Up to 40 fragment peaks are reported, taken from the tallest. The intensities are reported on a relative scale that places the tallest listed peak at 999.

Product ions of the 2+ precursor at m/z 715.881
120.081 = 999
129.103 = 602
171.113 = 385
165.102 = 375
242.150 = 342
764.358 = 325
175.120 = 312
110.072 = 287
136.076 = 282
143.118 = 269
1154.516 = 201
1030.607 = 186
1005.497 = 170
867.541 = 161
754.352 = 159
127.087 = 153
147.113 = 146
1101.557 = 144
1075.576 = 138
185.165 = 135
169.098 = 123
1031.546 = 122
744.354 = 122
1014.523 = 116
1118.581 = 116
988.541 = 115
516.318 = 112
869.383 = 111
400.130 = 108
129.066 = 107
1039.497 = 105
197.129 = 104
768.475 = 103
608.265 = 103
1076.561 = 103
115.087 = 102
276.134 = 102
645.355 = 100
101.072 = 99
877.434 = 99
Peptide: GLAASGSK(carb)AELVER 80%
Identified fragments:
mz,ion
143.118,a2+
171.113,b2+
175.120,y1+
242.150,b3+
516.318,y4+
645.355,y5+
1014.523,y9-NH3+
1031.546,y9+
1101.557,y10-NH3+
1118.581,y10+

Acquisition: Sample from Dreissena polymorpha. Digestion enzyme: trypsin. Instrument used: Q Exactive.